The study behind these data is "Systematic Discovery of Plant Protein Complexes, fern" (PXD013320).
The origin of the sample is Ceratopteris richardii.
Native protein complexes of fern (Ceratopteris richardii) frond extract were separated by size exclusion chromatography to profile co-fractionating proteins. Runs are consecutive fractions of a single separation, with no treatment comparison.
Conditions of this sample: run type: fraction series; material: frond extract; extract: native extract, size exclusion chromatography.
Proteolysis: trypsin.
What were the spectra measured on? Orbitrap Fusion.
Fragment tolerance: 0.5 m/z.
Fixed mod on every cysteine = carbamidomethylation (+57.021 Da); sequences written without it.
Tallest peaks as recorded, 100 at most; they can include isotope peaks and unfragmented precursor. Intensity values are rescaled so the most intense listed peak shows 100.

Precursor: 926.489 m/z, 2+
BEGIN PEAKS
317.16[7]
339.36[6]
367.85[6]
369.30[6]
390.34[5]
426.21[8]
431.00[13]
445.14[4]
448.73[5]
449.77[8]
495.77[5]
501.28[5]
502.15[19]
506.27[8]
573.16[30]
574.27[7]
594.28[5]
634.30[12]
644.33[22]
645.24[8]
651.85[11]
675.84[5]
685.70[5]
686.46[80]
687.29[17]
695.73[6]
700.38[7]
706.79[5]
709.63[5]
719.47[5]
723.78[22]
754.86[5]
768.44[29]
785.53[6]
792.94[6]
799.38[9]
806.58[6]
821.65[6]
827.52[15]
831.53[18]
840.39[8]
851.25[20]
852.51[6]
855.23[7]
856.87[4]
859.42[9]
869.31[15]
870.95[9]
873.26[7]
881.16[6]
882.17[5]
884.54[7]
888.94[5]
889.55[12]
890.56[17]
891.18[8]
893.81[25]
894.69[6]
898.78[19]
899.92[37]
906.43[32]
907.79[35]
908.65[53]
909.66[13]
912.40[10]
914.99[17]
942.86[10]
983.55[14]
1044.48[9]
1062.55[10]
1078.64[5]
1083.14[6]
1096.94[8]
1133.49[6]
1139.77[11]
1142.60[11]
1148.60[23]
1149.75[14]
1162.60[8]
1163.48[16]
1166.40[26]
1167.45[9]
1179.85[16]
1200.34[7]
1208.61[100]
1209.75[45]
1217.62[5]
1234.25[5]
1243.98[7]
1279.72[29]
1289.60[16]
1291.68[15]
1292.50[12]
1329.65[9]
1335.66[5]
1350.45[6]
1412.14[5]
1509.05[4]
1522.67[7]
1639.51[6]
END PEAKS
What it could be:
* (+42.01)-TSEAAAAPQPTVPETVLK, 90%
Mods: acetylation on the N-terminus
Calculated monoisotopic mass: 1850.9626 Da
Bonds covered: 7 of 17
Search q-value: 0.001
Protein match: 60S ribosomal protein L7 (KP509_34G033800, A0A8T2QL47)
Protein positions: 2-19
Species: Ceratopteris richardii
Order not shown by the fragments: T1-A4, P8-Q9, P10-T11, P13-K18
Peak annotations:
431.00 → b4
502.15 → b5
573.16 → b6
574.27 → b6 M+1
644.33 → b7
645.24 → b7 M+1
675.84 → y13 2+
686.46 → y6
687.29 → y6 M+1
768.44 → y7-NH3
785.53 → y7
851.25 → b9-H2O
869.31 → b9
983.55 → y9
1148.60 → b12-H2O
1149.75 → b12-H2O M+1
1166.40 → b12
1167.45 → b12 M+1
1208.61 → y11
1209.75 → y11 M+1
1279.72 → y12